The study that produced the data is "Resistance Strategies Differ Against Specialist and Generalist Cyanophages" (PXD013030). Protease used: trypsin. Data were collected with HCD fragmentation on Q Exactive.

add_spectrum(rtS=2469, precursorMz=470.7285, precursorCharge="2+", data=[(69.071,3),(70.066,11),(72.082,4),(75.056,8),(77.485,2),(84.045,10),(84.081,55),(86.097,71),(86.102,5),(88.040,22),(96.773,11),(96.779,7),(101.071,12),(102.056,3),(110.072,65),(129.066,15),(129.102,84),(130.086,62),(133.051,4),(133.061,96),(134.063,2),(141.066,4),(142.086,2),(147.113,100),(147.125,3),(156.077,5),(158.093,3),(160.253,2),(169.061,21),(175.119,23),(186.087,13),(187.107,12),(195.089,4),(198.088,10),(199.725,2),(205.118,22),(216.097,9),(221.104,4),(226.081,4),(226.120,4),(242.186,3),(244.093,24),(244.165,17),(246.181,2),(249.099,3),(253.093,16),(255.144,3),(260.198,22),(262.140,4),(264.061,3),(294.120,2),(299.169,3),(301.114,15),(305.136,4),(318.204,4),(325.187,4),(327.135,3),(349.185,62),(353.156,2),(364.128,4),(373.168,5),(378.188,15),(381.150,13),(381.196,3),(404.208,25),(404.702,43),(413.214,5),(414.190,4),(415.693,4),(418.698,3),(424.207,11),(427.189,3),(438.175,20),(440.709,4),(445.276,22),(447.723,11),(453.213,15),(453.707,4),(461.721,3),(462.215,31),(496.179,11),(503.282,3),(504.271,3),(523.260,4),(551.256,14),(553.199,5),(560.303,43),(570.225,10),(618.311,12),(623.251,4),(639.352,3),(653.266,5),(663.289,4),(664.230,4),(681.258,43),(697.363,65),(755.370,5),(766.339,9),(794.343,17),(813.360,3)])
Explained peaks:
- 147.113: y1 +K
- 260.198: y2 +L
- 503.282: y4 +QD
- 560.303: y5 +G
- 697.363: y6 +H
- 349.185: y6^2
- 244.093: b2 +QD
- 381.150: b3 +H
- 438.175: b4 +G
- 681.258: b6 +QD
- 794.343: b7 +L
- 129.102: y1-H2O
- 130.086: y1-NH3
- 242.186: y2-H2O
- 226.081: b2-H2O
- 364.128: b3-NH3
- 664.230: b6-NH3
- 101.071: a1
- 216.097: a2
- 353.156: a3
- 653.266: a6
- 766.339: a7
- 461.721: parent-H2O^2
- 462.215: parent-NH3^2
- 158.093: internal GQ-CO
- 186.087: internal GQ
- 195.089: internal HG
- 253.093: internal DH
- 301.114: internal GQD
- 84.045: imm Q-NH3
- 84.081: imm K-NH3
- 86.097: imm L/I
- 88.040: imm D
- 110.072: imm H
Top candidate: QDHGQDLK (confidence 98%)
Calculated mass: 939.4410 Da
Precursor error: +1.5 ppm
Matched intensity: 61%
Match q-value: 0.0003